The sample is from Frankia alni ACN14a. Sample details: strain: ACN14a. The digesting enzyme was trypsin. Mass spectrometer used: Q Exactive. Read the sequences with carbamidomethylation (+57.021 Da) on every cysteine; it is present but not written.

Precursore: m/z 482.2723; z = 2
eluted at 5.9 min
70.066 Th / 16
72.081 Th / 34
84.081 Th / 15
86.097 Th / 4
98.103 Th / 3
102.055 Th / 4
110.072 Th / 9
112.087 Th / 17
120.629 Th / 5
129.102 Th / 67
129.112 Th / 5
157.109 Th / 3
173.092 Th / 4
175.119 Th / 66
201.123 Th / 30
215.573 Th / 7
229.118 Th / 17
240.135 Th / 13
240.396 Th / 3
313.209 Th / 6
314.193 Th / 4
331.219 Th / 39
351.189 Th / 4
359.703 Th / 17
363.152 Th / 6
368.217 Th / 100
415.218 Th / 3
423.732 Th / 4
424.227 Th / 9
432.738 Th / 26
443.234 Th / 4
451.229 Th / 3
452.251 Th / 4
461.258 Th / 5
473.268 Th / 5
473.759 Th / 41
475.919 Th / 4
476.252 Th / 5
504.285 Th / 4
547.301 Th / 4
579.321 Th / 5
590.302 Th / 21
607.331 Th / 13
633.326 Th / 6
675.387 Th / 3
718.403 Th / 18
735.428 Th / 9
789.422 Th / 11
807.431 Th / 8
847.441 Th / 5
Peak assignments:
| m/z | ion |
|---|---|
| 175.119 | y1 +R |
| 331.219 | y2 +R |
| 607.331 | y4 +FE |
| 735.428 | y5 +K |
| 368.217 | y5^2+ |
| 432.738 | y6^2+ +E |
| 229.118 | b2 +VE |
| 504.285 | b4 +KF |
| 633.326 | b5 +E |
| 789.422 | b6 +R |
| 157.109 | y1-H2O |
| 313.209 | y2-H2O |
| 314.193 | y2-NH3 |
| 443.234 | y3-NH3 |
| 590.302 | y4-NH3 |
| 718.403 | y5-NH3 |
| 359.703 | y5-NH3^2+ |
| 847.441 | y6-NH3 |
| 423.732 | y6-H2O^2+ |
| 424.227 | y6-NH3^2+ |
| 201.123 | a2 |
| 473.268 | precursor-H2O^2+ |
| 473.759 | precursor-NH3^2+ |
| 72.081 | Imm-V |
| 84.081 | Imm-K-NH3 |
| 102.055 | Imm-E |
| 112.087 | Imm-R-NH3 |
| 129.112 | Imm-R |
Leading candidate: VEKFERR [firm]
Elemental formula: C42H70N14O12 | Backbone bonds with an ion: 6 of 6 | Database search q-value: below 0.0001 | Protein: Large ribosomal subunit protein bL31 (rpmE, Q0RD99) | Location: 58-64 | Measured neutral mass: 962.530 Da